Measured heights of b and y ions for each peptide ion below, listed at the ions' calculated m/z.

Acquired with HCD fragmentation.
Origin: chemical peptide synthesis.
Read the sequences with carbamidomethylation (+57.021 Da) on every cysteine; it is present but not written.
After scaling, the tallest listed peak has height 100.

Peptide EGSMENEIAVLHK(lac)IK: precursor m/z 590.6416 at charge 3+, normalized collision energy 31
147.113:49 <y1>; 187.071:21 <b2>; 260.197:12 <y2>; 274.103:15 <b3>; 299.190:19 <y4 2+>;
355.732:14 <y5 2+>; 405.266:10 <y6 2+>; 440.784:23 <y7 2+>; 460.313:26 <y3>; 497.326:26 <y8 2+>;
561.848:17 <y9 2+>; 597.372:58 <y4>; 618.869:38 <y10 2+>; 648.229:1 <b6>; 683.390:40 <y11 2+>;
710.456:71 <y5>; 748.911:10 <y12 2+>; 755.864:1 <b13 2+>; 777.272:3 <b7>; 792.427:10 <y13 2+>;
809.524:46 <y6>; 820.937:4 <y14 2+>; 880.561:100 <y7>; 993.646:30 <y8>; 1122.688:7 <y9>;
1236.731:3 <y10>; 1365.774:1 <y11>

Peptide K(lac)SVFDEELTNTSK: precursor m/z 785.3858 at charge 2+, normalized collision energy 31
147.113:35 <y1>; 234.145:13 <y2>; 288.155:88 <b2>; 335.193:17 <y3>; 387.224:100 <b3>;
449.235:46 <y4>; 454.206:4 <b7 2+>; 534.292:9 <b4>; 550.283:43 <y5>; 561.272:1 <b9 2+>;
592.278:13 <y10 2+>; 649.319:6 <b5>; 663.367:25 <y6>; 778.362:1 <b6>; 792.410:13 <y7>;
921.452:39 <y8>; 1020.488:3 <b8>; 1036.479:69 <y9>; 1121.536:1 <b9>; 1183.548:93 <y10>;
1235.579:1 <b10>; 1282.616:50 <y11>; 1369.648:29 <y12>

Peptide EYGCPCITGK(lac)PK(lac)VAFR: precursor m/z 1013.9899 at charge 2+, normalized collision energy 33
175.119:28 <y1>; 293.113:7 <b2>; 322.187:7 <y2>; 350.135:5 <b3>; 393.224:24 <y3>;
492.293:10 <y4>; 789.462:97 <y6>; 989.578:12 <y7>; 1046.599:57 <y8>; 1147.647:100 <y9>;
1260.731:26 <y10>

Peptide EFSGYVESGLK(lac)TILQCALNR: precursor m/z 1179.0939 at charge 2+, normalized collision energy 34
175.119:100 <y1>; 277.118:22 <b2>; 289.162:40 <y2>; 402.246:30 <y3>; 421.172:20 <b4>;
473.283:33 <y4>; 584.235:16 <b5>; 1458.810:46 <y12>

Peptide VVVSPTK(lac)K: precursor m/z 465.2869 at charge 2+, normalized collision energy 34
147.113:3 <y1>; 199.144:83 <b2>; 273.168:20 <y4 2+>; 298.213:6 <b3>; 316.684:3 <y5 2+>;
347.229:36 <y2>; 385.245:1 <b4>; 448.277:17 <y3>; 545.329:100 <y4>; 632.361:73 <y5>;
731.430:89 <y6>; 830.498:11 <y7>

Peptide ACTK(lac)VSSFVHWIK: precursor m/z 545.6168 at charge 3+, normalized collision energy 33
147.113:42 <y1>; 260.197:14 <y2>; 292.171:11 <y4 2+>; 341.705:3 <y5 2+>; 415.240:9 <y6 2+>;
446.276:45 <y3>; 458.756:7 <y7 2+>; 502.272:24 <y8 2+>; 551.806:17 <y9 2+>; 583.335:60 <y4>;
651.864:14 <y10 2+>; 682.404:29 <y5>; 702.388:14 <y11 2+>; 744.869:6 <b12 2+>; 829.472:22 <y6>;
916.504:26 <y7>; 1003.536:100 <y8>; 1102.604:60 <y9>

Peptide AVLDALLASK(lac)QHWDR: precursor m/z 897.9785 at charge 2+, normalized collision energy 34
171.113:36 <b2>; 175.119:63 <y1>; 284.197:9 <b3>; 290.146:8 <y2>; 399.224:14 <b4>;
470.261:29 <b5>; 476.225:12 <y3>; 583.345:18 <b6>; 606.810:6 <y9 2+>; 613.284:31 <y4>;
663.352:6 <y10 2+>; 696.429:5 <b7>; 698.870:7 <y11 2+>; 741.343:12 <y5>; 941.459:18 <y6>;
1028.491:62 <y7>; 1099.528:100 <y8>; 1212.612:82 <y9>; 1325.696:25 <y10>; 1396.733:20 <y11>;
1511.760:17 <y12>; 1624.844:6 <y13>

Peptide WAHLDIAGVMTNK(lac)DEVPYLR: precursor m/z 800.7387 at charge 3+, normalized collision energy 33
175.119:27 <y1>; 274.663:5 <y4 2+>; 288.203:14 <y2>; 395.183:14 <b3>; 432.722:1 <b8 2+>;
451.266:7 <y3>; 482.256:2 <b9 2+>; 508.267:4 <b4>; 546.290:1 <y8 2+>; 548.319:100 <y4>;
623.294:14 <b5>; 647.388:25 <y5>; 719.356:2 <y11 2+>; 736.378:12 <b6>; 755.380:2 <b13 2+>;
776.430:26 <y6>; 807.415:9 <b7>; 864.436:30 <b8>; 891.457:53 <y7>; 963.505:34 <b9>;
1091.573:19 <y8>; 1094.545:10 <b10>; 1195.593:4 <b11>; 1205.616:19 <y9>; 1306.664:16 <y10>;
1309.636:6 <b12>; 1437.704:5 <y11>